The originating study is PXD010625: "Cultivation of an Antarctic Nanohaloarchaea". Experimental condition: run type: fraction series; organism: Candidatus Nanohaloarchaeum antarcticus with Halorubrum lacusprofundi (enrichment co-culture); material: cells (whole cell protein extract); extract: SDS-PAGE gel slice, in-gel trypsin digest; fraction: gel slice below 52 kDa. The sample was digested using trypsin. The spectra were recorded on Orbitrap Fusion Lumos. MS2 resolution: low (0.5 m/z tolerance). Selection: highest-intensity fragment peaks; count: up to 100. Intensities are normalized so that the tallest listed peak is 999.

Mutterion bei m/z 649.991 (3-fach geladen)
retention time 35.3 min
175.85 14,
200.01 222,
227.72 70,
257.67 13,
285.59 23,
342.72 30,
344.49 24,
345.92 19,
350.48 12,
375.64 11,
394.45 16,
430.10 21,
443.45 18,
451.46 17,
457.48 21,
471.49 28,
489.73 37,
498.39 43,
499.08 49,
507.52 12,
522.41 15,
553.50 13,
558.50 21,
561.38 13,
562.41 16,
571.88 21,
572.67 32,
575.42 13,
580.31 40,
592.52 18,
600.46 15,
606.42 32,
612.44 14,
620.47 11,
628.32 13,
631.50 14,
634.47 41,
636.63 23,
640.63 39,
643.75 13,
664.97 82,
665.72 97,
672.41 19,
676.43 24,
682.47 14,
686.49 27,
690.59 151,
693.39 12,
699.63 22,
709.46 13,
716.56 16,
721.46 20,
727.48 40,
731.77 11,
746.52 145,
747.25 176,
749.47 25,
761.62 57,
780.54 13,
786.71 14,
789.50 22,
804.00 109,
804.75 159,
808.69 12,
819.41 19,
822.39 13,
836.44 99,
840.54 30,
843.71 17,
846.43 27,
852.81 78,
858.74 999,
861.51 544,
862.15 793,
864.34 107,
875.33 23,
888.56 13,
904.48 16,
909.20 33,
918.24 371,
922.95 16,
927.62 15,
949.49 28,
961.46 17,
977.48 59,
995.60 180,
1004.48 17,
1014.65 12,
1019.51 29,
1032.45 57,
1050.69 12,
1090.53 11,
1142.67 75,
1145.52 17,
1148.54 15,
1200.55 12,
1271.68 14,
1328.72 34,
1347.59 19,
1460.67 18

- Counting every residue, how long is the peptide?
  It contains 17 residues.

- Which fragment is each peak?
  y6 (690.59), y7 +A (761.62), y8 +P (858.74), y8^2 (430.10), y9 +H (995.60), y10 +F (1142.67), y10^2 (571.88), y11^2 +E (636.63), y12 +G (1328.72), y12^2 (664.97), y13^2 +Y (746.52), y14^2 +D (804.00), y15^2 +D (861.51), y16^2 +L (918.24), b4 (457.48), y16-H2O^2 (909.20)

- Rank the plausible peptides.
  1. LLDDYGEFHPAPAFLSR [0.99]

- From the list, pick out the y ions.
  y6, y7, y8, y9, y10, y11, y12, y13, y14, y15 and y16.

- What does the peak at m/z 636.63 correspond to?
  The peak at m/z 636.63 is assigned to y11^2, which represents the last 11 residues (EFHPAPAFLSR), charge 2+.